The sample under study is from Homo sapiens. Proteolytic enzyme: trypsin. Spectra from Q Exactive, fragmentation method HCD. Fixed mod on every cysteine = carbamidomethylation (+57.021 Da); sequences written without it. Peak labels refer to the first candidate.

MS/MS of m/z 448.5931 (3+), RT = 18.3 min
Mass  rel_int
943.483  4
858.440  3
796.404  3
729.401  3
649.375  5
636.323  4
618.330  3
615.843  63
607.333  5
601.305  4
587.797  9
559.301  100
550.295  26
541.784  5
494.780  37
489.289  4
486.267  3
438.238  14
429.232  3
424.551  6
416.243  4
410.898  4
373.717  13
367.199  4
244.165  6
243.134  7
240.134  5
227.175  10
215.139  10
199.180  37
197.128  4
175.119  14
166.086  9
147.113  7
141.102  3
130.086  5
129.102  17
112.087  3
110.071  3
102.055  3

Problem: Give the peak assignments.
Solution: y1+ 175.119; y4+ 489.289; y5+ 618.330; y6++ 373.717; y7++ 438.238; y8++ 494.780; y9++ 559.301; y10++ 615.843; y10+++ 410.898; b2+ 227.175; y5-NH3+ 601.305; y6-NH3+ 729.401; y7-NH3+ 858.440; y7-H2O++ 429.232; y8-NH3++ 486.267; y9-H2O++ 550.295; y10-NH3++ 607.333; a2+ 199.180; internal LE-CO 215.139; internal LE 243.134; imm(E) 102.055; imm(R-NH3) 112.087

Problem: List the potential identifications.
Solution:
1. LLEIEKEASRR - almost certain, 99%